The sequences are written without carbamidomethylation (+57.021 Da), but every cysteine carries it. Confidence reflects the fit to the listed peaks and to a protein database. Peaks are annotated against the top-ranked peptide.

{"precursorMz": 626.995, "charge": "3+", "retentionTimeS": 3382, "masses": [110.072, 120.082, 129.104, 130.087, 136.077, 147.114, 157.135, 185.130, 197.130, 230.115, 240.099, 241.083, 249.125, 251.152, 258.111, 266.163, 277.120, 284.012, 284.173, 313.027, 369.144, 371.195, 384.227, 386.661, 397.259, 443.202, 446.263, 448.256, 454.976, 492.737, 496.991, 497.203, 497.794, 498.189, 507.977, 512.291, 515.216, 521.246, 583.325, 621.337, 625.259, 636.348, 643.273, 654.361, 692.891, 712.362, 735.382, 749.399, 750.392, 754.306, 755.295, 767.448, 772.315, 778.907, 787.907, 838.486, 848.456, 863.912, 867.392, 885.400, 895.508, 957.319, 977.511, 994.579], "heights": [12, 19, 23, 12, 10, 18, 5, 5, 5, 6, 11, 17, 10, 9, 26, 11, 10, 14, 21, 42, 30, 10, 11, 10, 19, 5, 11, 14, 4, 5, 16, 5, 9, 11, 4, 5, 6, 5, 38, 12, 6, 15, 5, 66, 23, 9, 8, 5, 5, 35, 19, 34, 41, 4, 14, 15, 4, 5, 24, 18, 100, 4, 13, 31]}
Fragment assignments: y1 at 147.114; y2 at 284.173; y3 at 397.259; y4 at 512.291; y5 at 583.325; y6 at 654.361; y7 at 767.448; y7²⁺ at 384.227; y8 at 838.486; y9 at 895.508; y9²⁺ at 448.256; y10 at 994.579; y10²⁺ at 497.794; b2 at 258.111; b4 at 515.216; b5 at 643.273; b6 at 772.315; b7 at 885.400; y1-H2O at 129.104; y1-NH3 at 130.087; y2-H2O at 266.163; y6-H2O at 636.348; b2-H2O at 240.099; b2-NH3 at 241.083; b3-NH3 at 369.144; b4-H2O at 497.203; b4-NH3 at 498.189; b5-H2O at 625.259; b6-H2O at 754.306; b6-NH3 at 755.295; b7-H2O at 867.392; a2 at 230.115; internal AL-CO at 157.135; internal AL at 185.130; internal LH at 251.152; internal QEL at 371.195; Imm-H at 110.072
Sequence: QEQEQELVGALAADLHK - 99%
Modifications: none
Chemical formula: C80H131N23O29
Monoisotopic mass: 1877.9483 Da
Explained intensity: 73%
Cleavages seen: 14 of 16
From protein: Aldehyde dehydrogenase, dimeric NADP-preferring (ALDH3A1, P30838)
Protein's organism: Homo sapiens
Order taken from the database: Q1-E2, Q3-E4

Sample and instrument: Sample from Homo sapiens. Fragmentation used: HCD.